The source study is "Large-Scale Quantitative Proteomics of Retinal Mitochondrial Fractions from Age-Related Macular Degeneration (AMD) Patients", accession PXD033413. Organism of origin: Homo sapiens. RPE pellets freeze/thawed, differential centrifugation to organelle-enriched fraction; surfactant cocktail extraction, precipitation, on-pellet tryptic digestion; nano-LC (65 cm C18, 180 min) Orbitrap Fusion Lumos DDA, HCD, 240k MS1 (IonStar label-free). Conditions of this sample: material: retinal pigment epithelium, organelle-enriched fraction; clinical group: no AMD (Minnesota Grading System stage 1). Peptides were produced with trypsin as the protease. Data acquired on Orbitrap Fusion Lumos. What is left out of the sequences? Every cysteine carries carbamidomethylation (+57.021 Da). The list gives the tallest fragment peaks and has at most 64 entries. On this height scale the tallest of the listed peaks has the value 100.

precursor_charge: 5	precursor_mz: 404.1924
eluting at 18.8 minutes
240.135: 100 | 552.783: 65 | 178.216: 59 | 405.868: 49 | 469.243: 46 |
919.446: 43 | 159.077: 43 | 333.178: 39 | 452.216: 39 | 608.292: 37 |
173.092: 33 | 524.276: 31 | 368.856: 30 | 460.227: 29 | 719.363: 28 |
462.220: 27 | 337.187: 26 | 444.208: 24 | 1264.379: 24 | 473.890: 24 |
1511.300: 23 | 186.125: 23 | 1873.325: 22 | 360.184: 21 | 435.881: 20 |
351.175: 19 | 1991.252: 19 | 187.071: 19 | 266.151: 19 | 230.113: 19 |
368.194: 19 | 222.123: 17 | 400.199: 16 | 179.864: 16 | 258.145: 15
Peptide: EKPDQDAEGKAEEKEGEK
Estimated confidence: high, 90%
Mods: none; Formula: C82H133N23O36; Theoretical neutral mass: 2015.9284 Da; Precursor mass error: -1.4 ppm; Share of listed intensity explained: 67%; Protein: Brain acid soluble protein 1 (BASP1, P80723); Residues: 56-73; Taxon: Homo sapiens; Precursor neutral mass: 2015.926 Da
Peak annotations:
  333.18 y3
  462.22 y4
  719.36 y6
  360.18 y6++
  919.45 y8
  460.23 y8++
  524.28 y9++
  552.78 y10++
  368.86 y10+++
  473.89 y13+++
  258.15 b2
  444.21 y4-H2O
  351.18 y6-H2O++
  608.29 y11-H2O++
  240.14 b2-H2O
  337.19 b3-H2O
  452.22 b4-H2O
  159.08 internal-DA-CO
  186.13 internal-GK
  187.07 internal-DA
  469.24 internal-KPDQ